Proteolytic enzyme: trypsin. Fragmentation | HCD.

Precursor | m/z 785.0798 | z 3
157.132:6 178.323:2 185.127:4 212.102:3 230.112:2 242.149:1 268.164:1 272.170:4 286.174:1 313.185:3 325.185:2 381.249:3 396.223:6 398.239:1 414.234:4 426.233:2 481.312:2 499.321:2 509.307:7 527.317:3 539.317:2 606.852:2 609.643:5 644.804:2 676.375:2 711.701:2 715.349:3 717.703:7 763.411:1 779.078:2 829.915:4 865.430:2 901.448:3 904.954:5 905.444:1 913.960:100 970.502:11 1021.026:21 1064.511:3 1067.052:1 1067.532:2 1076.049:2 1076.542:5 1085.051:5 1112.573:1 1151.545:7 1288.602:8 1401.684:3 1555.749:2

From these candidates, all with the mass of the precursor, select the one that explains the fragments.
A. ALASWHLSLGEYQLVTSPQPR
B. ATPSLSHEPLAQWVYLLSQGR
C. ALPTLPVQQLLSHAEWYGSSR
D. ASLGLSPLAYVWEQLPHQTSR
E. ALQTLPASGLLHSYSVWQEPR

E
Totals of matched b and y ions: 3 for A, 0 for B, 2 for C, 0 for D and 18 for E.

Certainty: near certain
Peak assignments: [(157.132, "a2"), (185.127, "b2"), (212.102, "int(QT-H2O)"), (230.112, "int(QT)"), (242.149, "int(LQ)"), (272.170, "y2"), (313.185, "b3"), (396.223, "b4-H2O"), (414.234, "b4"), (426.233, "int(PASGL)"), (499.321, "a5"), (509.307, "b5-H2O"), (527.317, "b5"), (539.317, "int(PASGLL)"), (644.804, "y10²⁺"), (715.349, "y5"), (779.078, "p-H2O³⁺"), (829.915, "y14²⁺"), (865.430, "y15²⁺"), (901.448, "y7"), (904.954, "y16-H2O²⁺"), (905.444, "y16-NH3²⁺"), (913.960, "y16²⁺"), (970.502, "y17²⁺"), (1021.026, "y18²⁺"), (1064.511, "y8"), (1076.049, "y19-H2O²⁺"), (1076.542, "y19-NH3²⁺"), (1085.051, "y19²⁺"), (1151.545, "y9"), (1288.602, "y10"), (1401.684, "y11")]